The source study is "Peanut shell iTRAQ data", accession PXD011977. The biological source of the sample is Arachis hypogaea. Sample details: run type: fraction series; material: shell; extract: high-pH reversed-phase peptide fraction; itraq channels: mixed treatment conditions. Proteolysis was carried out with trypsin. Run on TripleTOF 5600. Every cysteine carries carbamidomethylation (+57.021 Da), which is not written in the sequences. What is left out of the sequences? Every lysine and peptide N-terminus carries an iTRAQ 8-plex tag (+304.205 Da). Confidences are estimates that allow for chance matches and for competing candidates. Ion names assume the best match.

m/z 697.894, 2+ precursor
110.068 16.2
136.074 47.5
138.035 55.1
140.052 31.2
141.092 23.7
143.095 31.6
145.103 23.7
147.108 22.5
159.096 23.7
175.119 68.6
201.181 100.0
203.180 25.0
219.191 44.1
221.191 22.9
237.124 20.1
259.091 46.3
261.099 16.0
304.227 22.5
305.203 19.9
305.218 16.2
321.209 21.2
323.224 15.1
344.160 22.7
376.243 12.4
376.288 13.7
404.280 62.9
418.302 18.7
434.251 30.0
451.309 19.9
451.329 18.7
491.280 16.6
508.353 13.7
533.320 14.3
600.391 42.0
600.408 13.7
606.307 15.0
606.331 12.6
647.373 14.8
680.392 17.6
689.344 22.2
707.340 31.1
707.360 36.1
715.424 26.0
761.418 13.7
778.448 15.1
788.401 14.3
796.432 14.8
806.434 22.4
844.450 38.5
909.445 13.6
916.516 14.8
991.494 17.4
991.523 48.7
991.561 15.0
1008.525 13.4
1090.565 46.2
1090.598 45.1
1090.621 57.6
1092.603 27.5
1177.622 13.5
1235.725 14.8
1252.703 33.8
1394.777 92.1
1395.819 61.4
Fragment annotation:
* 175.119 = y1 +R
* 600.391 = y5
* 715.424 = y6 +D
* 844.450 = y7 +E
* 991.523 = y8 +F
* 404.280 = b1 +V
* 680.392 = b3 +FE
* 909.445 = b5 +DN
* 1008.525 = b6 +V
* 991.494 = b6-NH3
* 376.288 = a1
Top hit: VFEDNVIVR, probability 50%; else VFEDNVLVR, probability 50%
Leucine and isoleucine cannot be told apart here.